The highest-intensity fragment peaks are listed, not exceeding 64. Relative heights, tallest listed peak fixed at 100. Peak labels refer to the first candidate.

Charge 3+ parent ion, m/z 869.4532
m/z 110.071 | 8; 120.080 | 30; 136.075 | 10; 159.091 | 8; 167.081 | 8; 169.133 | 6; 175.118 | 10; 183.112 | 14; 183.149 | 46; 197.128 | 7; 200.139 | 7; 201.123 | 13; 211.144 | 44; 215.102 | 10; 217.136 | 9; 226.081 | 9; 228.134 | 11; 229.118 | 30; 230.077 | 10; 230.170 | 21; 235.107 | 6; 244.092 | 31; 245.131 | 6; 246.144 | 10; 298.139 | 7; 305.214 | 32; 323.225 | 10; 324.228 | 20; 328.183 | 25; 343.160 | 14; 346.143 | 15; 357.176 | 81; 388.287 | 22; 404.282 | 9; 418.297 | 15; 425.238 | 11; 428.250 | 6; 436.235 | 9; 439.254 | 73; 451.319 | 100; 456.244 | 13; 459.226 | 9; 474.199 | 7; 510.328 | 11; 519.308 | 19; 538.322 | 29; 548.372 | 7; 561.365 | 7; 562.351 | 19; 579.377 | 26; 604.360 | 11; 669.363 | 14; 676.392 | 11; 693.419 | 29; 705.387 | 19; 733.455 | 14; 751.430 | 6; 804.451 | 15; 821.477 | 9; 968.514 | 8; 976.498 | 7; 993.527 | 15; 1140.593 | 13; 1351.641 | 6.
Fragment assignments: 451.319 = y1 +K(+304.21), 579.377 = y2 +Q, 693.419 = y3 +N, 821.477 = y4 +Q, 993.527 = y6 +GD, 1140.593 = y7 +F, 229.118 = b2 +ID, 357.176 = b3 +Q, 456.244 = b4 +V, 561.365 = y2-18, 562.351 = y2-17, 676.392 = y3-17, 804.451 = y4-17, 976.498 = y6-17, 1351.641 = y9-18, 201.123 = a2, 428.250 = a4, 324.228 = internal PII, 328.183 = internal IDV, 343.160 = internal DQV, 346.143 = internal DVM, 439.254 = internal PIID, 459.226 = internal IDVM, 474.199 = internal MIND, 538.322 = internal PIIDV, 669.363 = internal PIIDVM, 120.080 = immonium F, 305.214 = tag ion
Top candidate: IDQVPIIDVMINDFGDQNQK(+304.21) (0.90)
Modifications: a TMTpro tag on K20
Chemical formula: C108[13C]7H185N27[15N]2O37S
Monoisotopic mass: 2605.3382 Da
Bonds covered: 9 of 19
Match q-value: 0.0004

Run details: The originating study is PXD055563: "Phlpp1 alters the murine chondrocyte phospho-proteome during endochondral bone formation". This one is from Mus musculus. Conditions of this sample: material: chondrocytes; extract: total protein (unenriched); fraction: 10. Proteolysis was carried out with trypsin. Data were collected on Orbitrap Fusion Lumos.